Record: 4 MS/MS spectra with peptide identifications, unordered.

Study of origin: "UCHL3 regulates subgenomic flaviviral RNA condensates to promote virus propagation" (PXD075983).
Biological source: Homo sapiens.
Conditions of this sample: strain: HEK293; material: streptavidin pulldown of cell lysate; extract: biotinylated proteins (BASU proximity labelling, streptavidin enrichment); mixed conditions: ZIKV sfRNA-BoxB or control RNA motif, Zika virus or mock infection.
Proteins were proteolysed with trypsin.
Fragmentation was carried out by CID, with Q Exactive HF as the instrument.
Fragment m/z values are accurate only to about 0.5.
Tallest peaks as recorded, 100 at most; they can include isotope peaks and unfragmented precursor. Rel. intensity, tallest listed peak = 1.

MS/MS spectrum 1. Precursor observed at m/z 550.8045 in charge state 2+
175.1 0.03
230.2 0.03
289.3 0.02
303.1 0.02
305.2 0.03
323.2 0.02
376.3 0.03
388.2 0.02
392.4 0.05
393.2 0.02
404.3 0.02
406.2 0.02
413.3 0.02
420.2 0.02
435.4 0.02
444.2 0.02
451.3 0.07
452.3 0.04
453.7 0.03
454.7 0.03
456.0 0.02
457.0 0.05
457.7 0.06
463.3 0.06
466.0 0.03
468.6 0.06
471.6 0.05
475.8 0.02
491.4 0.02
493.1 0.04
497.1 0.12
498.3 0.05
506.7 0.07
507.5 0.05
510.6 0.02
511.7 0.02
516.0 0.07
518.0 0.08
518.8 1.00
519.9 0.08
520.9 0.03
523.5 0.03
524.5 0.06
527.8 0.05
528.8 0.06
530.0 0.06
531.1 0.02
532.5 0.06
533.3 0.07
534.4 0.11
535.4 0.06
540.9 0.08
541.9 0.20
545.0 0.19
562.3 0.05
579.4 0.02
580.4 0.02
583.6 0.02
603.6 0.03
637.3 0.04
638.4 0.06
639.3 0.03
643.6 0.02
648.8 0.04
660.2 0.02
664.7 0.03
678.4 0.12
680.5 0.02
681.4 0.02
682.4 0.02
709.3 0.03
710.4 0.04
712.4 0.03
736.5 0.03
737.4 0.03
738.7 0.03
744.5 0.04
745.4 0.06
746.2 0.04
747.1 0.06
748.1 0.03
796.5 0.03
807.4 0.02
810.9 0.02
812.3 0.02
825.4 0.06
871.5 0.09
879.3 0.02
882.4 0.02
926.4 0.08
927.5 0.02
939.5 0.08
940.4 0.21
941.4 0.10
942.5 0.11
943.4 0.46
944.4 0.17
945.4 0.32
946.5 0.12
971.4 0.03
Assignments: 175.1 [y1], 638.4 [y5], 709.3 [y6], 392.4 [b1], 463.3 [b2], 678.4 [b4], 825.4 [b5], 926.4 [b6], 807.4 [b5-H2O], 541.9 [parent-H2O²⁺], 393.2 [b1+i], 639.3 [y5+i], 927.5 [b6+i]
Best hit: (+304.21)-SASQFTR, probability 90%
Formula: C41[13C]7H78N12[15N]2O15

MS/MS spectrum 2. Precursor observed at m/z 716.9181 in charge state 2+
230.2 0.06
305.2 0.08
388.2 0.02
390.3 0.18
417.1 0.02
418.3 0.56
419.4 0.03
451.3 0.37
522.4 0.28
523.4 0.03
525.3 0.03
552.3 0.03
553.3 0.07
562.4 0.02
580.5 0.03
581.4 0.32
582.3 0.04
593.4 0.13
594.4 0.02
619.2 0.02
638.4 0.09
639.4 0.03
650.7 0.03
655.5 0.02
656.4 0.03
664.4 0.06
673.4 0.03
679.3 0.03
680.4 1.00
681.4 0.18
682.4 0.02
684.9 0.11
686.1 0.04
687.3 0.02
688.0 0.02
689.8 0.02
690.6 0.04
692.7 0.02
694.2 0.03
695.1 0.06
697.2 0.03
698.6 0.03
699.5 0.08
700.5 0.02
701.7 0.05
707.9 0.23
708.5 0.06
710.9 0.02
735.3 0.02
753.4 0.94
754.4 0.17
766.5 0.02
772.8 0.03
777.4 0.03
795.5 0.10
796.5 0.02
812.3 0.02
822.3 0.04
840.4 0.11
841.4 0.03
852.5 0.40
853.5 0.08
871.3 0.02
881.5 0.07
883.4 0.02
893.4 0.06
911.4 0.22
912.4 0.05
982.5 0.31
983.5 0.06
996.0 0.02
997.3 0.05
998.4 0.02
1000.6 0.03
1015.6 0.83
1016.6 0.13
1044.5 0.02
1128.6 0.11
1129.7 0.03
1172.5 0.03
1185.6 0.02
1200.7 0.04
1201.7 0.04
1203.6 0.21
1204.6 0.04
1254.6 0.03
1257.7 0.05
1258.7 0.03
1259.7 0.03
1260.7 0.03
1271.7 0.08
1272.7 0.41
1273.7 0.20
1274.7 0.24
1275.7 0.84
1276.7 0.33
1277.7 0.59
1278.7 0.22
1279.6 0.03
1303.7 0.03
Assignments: 451.3 [y1], 522.4 [y2], 593.4 [y3], 680.4 [y4], 795.5 [y5], 852.5 [y6], 1015.6 [y7], 418.3 [b1], 581.4 [b2], 638.4 [b3], 753.4 [b4], 840.4 [b5], 911.4 [b6], 982.5 [b7], 777.4 [y5-H2O], 893.4 [b6-H2O], 390.3 [a1], 553.3 [a2], 707.9 [parent-H2O²⁺], 419.4 [b1+i], 523.4 [y2+i], 582.3 [b2+i], 594.4 [y3+i], 639.4 [b3+i], 681.4 [y4+i], 754.4 [b4+i], 796.5 [y5+i], 841.4 [b5+i], 853.5 [y6+i], 912.4 [b6+i], 983.5 [b7+i], 1016.6 [y7+i]
Best hit: (+304.21)-LYGDSAAK(+304.21), probability 99%
Formula: C52[13C]14H107N11[15N]4O19; Protein: Gem-associated protein 8 (GEMIN8, Q9NWZ8); Protein positions: 204-211; Taxon: Homo sapiens

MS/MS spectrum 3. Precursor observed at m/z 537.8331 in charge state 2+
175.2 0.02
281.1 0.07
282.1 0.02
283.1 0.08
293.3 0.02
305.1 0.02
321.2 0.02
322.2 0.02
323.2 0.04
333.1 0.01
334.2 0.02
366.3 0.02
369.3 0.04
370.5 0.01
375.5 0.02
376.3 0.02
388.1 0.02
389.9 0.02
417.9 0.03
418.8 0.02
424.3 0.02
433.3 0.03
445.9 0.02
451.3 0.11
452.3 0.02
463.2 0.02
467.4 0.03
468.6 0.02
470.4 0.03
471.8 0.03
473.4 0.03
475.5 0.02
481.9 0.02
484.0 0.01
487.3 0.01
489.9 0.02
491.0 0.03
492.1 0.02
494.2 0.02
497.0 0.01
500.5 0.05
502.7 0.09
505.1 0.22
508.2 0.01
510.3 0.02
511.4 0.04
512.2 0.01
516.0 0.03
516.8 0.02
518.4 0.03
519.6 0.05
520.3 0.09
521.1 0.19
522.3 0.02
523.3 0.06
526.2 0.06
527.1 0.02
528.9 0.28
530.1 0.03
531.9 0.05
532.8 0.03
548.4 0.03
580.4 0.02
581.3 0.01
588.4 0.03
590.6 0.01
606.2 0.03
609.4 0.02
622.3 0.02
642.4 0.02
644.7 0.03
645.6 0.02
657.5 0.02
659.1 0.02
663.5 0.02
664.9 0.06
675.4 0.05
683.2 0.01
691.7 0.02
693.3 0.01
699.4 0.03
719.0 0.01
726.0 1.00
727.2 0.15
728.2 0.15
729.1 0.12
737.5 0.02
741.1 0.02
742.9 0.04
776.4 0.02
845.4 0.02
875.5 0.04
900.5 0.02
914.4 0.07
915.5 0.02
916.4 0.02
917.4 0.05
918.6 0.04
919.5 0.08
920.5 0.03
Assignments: 699.4 [y7], 376.3 [b1], 473.4 [b2], 728.2 [b5], 528.9 [parent-H2O²⁺]
Best hit: (+304.21)-APLAATAR, probability 85%; or something else, probability 15%
Formula: C41[13C]7H84N12[15N]2O13; Protein: Transcription factor Sp5 (SP5, Q6BEB4); Protein positions: 262-269; Taxon: Homo sapiens

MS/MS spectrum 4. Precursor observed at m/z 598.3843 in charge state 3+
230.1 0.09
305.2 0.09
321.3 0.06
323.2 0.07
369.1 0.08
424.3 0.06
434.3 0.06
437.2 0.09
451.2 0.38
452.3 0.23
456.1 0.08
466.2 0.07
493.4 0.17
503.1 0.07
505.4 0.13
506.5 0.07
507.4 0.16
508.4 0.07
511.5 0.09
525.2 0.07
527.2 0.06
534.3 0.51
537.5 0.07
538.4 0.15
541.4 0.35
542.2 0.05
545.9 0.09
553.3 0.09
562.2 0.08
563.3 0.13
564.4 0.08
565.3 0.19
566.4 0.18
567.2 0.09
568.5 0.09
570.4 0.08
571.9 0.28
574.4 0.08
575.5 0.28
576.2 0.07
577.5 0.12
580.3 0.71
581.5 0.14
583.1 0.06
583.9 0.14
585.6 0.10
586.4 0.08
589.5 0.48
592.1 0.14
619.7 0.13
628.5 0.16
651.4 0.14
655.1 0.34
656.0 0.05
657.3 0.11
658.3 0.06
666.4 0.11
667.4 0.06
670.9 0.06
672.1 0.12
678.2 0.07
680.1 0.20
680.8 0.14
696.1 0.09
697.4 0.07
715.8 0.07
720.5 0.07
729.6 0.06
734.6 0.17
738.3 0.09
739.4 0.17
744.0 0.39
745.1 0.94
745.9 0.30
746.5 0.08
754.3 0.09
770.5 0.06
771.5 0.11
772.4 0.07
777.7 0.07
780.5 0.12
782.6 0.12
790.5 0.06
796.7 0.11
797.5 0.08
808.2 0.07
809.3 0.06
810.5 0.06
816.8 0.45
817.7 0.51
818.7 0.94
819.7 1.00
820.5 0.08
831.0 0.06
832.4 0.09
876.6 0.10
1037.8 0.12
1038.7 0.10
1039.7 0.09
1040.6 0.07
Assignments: 451.2 [y1], 538.4 [y2], 651.4 [y3], 780.5 [y4], 507.4 [b3²⁺], 571.9 [b4²⁺], 628.5 [b5²⁺], 672.1 [b6²⁺], 434.3 [y1-NH3]
Best hit: (+304.21)-K(+304.21)YLELSK(+304.21), probability 90%
Formula: C65[13C]21H144N12[15N]6O21; Protein: PAN2-PAN3 deadenylation complex catalytic subunit PAN2 (PAN2, Q504Q3); Protein positions: 1149-1155; Taxon: Homo sapiens